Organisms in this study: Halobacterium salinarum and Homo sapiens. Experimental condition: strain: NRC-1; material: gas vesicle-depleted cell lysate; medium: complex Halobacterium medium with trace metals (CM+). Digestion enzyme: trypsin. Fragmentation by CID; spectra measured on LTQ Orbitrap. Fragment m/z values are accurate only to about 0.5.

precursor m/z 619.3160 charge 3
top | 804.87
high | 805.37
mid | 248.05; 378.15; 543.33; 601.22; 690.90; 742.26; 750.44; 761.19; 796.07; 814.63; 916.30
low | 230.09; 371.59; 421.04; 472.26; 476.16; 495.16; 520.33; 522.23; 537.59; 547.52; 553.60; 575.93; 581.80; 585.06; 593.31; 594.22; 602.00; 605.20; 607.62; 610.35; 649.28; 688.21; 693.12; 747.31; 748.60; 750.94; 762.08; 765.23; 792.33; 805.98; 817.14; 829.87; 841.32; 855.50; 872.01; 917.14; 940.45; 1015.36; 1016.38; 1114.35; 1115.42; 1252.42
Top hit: LDKDSEEVVVHELDTK, 0.99
Precursor error: +2.7 ppm | Cleavages seen: 13 of 15 | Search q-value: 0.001 | From protein: Small ribosomal subunit protein eS24 (rps24e, Q9HNL4) | Organism: Halobacterium salinarum
Annotated peaks:
230.09,y2-H2O
248.05,y2
421.04,y7 2+
476.16,y4
520.33,y9 2+
543.33,y14 3+
605.20,y5
688.21,b6
690.90,b12 2+
742.26,y6
747.31,b13 2+
750.44,y13 2+
796.07,b14-H2O 2+
804.87,b14 2+
817.14,b7
841.32,y7
855.50,b15 2+
872.01,y15 2+
916.30,b8
917.14,b8 iso1
1015.36,b9
1016.38,b9 iso1
1114.35,b10
1115.42,b10 iso1